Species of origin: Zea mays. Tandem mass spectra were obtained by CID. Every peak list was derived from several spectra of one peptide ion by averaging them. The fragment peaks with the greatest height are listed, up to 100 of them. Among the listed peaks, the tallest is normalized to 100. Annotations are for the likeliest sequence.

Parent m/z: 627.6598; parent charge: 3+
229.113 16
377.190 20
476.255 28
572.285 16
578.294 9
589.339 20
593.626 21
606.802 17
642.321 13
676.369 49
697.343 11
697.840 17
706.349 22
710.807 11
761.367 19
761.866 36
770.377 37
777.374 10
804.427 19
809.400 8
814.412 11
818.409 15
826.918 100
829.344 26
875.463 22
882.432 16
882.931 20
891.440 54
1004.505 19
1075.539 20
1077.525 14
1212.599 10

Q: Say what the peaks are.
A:
377.190	y3 +AMR
476.255	y4 +V
589.339	y5 +L
676.369	y6 +S
804.427	y7 +Q
875.463	y8 +A
1004.505	y9 +E
1075.539	y10 +A
1212.599	y11 +H
606.802	y11++
642.321	y12++ +A
706.349	y13++ +Q
770.377	y14++ +Q
826.918	y15++ +L
891.440	y16++ +E
229.113	b2 +VE
1077.525	b10
697.343	y13-H2O++
697.840	y13-NH3++
761.367	y14-H2O++
761.866	y14-NH3++
818.409	y15-NH3++
882.432	y16-H2O++
882.931	y16-NH3++

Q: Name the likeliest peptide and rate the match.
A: VELQQAHAEAQSLVAMR
Confidence: firm
Not ruled out: n/a

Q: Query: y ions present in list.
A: y3, y4, y5, y6, y7, y8, y9, y10, y11, y12, y13, y14, y15 and y16.